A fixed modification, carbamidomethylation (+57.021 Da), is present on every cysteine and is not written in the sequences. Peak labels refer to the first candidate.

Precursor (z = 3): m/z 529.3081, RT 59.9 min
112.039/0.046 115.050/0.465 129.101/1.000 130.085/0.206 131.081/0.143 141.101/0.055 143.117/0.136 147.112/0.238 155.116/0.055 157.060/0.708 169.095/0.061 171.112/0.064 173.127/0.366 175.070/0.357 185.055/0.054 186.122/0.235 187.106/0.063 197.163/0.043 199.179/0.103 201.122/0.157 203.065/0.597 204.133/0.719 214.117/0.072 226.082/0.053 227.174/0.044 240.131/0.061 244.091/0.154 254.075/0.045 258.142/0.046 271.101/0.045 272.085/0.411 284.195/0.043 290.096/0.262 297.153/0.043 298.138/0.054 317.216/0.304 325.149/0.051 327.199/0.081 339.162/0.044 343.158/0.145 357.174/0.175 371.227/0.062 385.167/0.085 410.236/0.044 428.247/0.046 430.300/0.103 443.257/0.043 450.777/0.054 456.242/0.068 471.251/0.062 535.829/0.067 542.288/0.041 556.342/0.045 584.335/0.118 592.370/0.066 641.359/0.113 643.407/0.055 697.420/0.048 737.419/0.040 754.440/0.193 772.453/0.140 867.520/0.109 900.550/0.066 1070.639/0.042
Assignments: {"147.112": "y1 +K", "204.133": "y2 +G", "317.216": "y3 +I", "430.300": "y4 +I", "643.407": "y6 +NV", "772.453": "y7 +E", "900.550": "y8 +K", "450.777": "y8^2", "1070.639": "y10 +GL", "535.829": "y10^2", "592.370": "y11^2 +I", "203.065": "b2 +SD", "290.096": "b3 +S", "129.101": "y1-18", "130.085": "y1-17", "186.122": "y2-18", "187.106": "y2-17", "754.440": "y7-18", "185.055": "b2-18", "272.085": "b3-18", "385.167": "b4-18", "175.070": "a2", "143.117": "IG-28 internal", "171.112": "IG internal", "173.127": "SL-28 internal", "199.179": "LI-28 internal", "201.122": "SL internal", "214.117": "NV internal", "226.082": "EN-18 internal", "227.174": "LI internal", "240.131": "KE-18 internal", "244.091": "EN internal", "258.142": "KE internal", "284.195": "LIG internal", "325.149": "ENV-18 internal", "327.199": "NVI internal", "343.158": "ENV internal", "371.227": "LKE internal", "428.247": "GLKE internal", "456.242": "ENVI internal", "471.251": "KENV internal"}
Peptide call: SDSLIGLKENVIIGK (prob. 99%)
Molecular formula: C70H124N18O23 | Monoisotopic mass: 1584.9087 Da | Mass error: -3.9 ppm | Order not fixed by the main ion series: S1-D2, G6-L7, N10-V11

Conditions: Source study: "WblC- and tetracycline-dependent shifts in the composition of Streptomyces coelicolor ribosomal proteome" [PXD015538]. The sample comes from Streptomyces coelicolor A3(2). Recorded for this sample: strain: A3(2); material: 70S ribosome fraction; genotype: wild type; treatment: untreated. The protease here was trypsin. Measured on Q Exactive (HCD).